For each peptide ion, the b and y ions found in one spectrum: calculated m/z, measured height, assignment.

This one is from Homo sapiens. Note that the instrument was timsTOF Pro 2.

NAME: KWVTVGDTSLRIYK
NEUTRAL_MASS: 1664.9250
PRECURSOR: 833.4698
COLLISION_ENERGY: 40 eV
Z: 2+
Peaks
> m/z:1519.827 | height:173 | annotation:b13+
> m/z:1351.758 | height:399 | annotation:y12+
> m/z:1252.690 | height:482 | annotation:y11+
> m/z:1151.642 | height:286 | annotation:y10+
> m/z:1052.573 | height:756 | annotation:y9+
> m/z:880.525 | height:530 | annotation:y7+
> m/z:786.414 | height:714 | annotation:b7+
> m/z:779.477 | height:1000 | annotation:y6+
> m/z:692.445 | height:387 | annotation:y5+
> m/z:614.366 | height:744 | annotation:b5+
> m/z:579.361 | height:619 | annotation:y4+
> m/z:515.298 | height:518 | annotation:b4+
> m/z:414.250 | height:494 | annotation:b3+
> m/z:310.176 | height:655 | annotation:y2+
//

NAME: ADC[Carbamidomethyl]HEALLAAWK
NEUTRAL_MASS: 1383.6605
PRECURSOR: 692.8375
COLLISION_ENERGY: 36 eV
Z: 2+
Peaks
> m/z:1052.483 | height:702 | annotation:b10+
> m/z:1038.573 | height:588 | annotation:y9+
> m/z:981.446 | height:640 | annotation:b9+
> m/z:910.409 | height:553 | annotation:b8+
> m/z:797.325 | height:640 | annotation:b7+
> m/z:772.472 | height:1000 | annotation:y7+
> m/z:684.241 | height:912 | annotation:b6+
> m/z:613.203 | height:623 | annotation:b5+
> m/z:588.350 | height:763 | annotation:y5+
> m/z:404.229 | height:895 | annotation:y3+
//

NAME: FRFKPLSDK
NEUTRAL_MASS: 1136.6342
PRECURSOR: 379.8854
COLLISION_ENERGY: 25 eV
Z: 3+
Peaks
> m/z:876.509 | height:510 | annotation:b7+
> m/z:579.340 | height:874 | annotation:b4+
> m/z:559.309 | height:1000 | annotation:y5+
> m/z:496.272 | height:887 | annotation:b8++
> m/z:462.256 | height:437 | annotation:y4+
> m/z:451.245 | height:940 | annotation:b3+
> m/z:349.172 | height:662 | annotation:y3+
> m/z:304.177 | height:987 | annotation:b2+
> m/z:290.174 | height:907 | annotation:b4++
> m/z:280.158 | height:954 | annotation:y5++
> m/z:262.140 | height:503 | annotation:y2+
//